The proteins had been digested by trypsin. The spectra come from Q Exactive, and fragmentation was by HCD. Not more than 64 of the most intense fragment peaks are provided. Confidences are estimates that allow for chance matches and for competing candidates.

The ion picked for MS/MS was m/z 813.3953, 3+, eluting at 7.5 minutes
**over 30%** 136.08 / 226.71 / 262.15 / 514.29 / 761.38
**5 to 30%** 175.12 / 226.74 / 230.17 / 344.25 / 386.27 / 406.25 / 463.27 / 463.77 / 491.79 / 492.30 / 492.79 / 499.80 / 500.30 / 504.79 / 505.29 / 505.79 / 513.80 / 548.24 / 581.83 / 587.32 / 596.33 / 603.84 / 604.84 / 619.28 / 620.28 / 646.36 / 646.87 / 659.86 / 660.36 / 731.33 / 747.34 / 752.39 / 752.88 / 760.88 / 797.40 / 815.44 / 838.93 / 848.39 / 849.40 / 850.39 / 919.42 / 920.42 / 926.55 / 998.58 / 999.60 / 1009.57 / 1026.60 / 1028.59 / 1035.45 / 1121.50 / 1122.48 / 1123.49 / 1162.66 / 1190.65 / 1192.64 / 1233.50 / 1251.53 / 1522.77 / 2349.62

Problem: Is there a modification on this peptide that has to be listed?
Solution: Yes, the peptide bears a TMT 6/10/11-plex tag on the N-terminus.

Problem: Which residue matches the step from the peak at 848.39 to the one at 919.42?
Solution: Gap 71.03: alanine (A), residue mass 71.04.

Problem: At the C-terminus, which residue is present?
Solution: Arginine (R).

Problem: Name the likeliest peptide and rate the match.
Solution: [TMT6plex]-RPAVASNTYQSDATQAGGGDSR - 0.99

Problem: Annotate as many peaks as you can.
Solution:
262.15  y2
136.08  imm Y
548.24  y6
619.28  y7
747.34  y8
463.27  b7^2
175.12  y1
505.79  b8-17^2 iso1
505.29  b8-17^2
848.39  y9
919.42  y10
1026.60  b8
1121.50  y12
513.80  b8^2
504.79  b8-18^2
1009.57  b8-17
406.25  b6^2
230.17  intact tag
386.27  b1
998.58  a8

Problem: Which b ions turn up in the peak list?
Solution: b1, b6, b7 and b8.

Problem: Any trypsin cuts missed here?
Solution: Missed sites: 0.

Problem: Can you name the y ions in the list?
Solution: y1, y2, y6, y7, y8, y9, y10 and y12.

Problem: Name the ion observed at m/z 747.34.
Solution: The ion at m/z 747.34 is y8, corresponding to the last 8 residues (QAGGGDSR), charge 1+.